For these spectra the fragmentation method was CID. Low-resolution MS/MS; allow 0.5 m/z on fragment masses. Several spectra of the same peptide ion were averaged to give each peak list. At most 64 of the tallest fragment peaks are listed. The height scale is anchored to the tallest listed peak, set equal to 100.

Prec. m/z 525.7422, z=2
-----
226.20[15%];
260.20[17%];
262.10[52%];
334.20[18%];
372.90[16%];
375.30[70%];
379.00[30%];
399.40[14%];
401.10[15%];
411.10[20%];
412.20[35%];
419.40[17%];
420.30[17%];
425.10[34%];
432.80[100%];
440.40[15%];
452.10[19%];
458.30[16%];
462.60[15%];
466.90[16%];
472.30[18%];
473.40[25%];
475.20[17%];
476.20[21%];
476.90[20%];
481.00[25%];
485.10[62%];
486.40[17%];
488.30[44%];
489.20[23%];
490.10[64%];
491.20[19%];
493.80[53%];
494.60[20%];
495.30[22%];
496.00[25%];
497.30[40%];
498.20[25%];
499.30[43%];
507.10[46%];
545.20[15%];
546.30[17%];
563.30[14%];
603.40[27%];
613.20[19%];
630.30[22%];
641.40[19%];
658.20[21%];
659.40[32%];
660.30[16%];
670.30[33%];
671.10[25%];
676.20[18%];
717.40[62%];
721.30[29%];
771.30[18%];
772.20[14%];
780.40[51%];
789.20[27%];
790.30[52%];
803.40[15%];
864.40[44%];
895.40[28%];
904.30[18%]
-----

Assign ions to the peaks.
262.10 -> y2 +DK, 375.30 -> y3 +L, 488.30 -> y4 +I, 603.40 -> y5 +D, 717.40 -> y6 +N, 864.40 -> y7 +M[+15.9949], 432.80 -> y7++, 334.20 -> b3 +ADM[+15.9949], 563.30 -> b5 +ND, 676.20 -> b6 +I, 904.30 -> b8 +LD, 545.20 -> b5-H2O, 658.20 -> b6-H2O, 771.30 -> b7-H2O

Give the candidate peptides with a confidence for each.
ADM[+15.9949]NDILDK - very strong

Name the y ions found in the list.
y2, y3, y4, y5, y6 and y7.

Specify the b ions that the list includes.
b3, b5, b6 and b8.